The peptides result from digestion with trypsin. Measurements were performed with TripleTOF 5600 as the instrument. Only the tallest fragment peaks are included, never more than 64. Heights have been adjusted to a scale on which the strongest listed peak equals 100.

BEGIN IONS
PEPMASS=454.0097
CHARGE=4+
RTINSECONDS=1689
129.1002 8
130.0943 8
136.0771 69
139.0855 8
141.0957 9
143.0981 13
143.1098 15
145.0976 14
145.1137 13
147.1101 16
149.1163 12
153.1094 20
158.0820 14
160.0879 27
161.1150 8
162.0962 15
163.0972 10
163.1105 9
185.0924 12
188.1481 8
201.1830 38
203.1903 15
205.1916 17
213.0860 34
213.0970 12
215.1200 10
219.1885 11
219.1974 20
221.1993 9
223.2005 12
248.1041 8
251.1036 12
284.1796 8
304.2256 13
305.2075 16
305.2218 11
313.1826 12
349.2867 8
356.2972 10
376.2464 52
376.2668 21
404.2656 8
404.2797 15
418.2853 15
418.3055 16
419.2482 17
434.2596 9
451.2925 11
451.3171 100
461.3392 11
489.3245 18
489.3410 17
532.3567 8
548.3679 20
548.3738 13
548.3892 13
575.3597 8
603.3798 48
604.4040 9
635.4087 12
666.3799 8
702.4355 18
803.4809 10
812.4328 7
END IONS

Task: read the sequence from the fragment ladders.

The precursor appears at m/z 454.0097 with charge 4+; its neutral mass is 1812.010 Da.

Starting from water plus a proton (19.018), the y series reads from the C-terminus:
y1 451.3171: +432.2993 = K(+304.21)
y2 548.3738: +97.0567 = P
y3 635.4087: +87.0349 = S
Between the last y ion and the whole peptide (MH+): 1177.61 = a gap of unknown composition

b ions, from the N-terminus, starting at a proton (1.007):
b1 376.2464: +375.2391 = A with the terminal +304.21
b2 489.3410: +113.0946 = L/I
b3 603.3798: +114.0388 = N
b4 702.4355: +99.0557 = V
b5 803.4809: +101.0454 = T

The complement of y 635.4087 lies 375.13 from b 803.4809: a gap of unknown composition

What the steps support is [iTRAQ8plex]-ALNVT{375.13}SPK[iTRAQ8plex]; they leave the rest open. Leu and Ile weigh the same, so both are written L.

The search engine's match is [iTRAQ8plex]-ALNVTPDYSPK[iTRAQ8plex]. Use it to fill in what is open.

375.13 = PDY (calculated 375.143)
Its calculated mass is 1812.024 Da, and the precursor gives 1812.010.

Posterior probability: 0.99
Identified fragments: y1 (451.3171); y2 (548.3738); y3 (635.4087); b1 (376.2464); b2 (489.3410); b3 (603.3798); b4 (702.4355); b5 (803.4809); a2 (461.3392); imm Y (136.0771)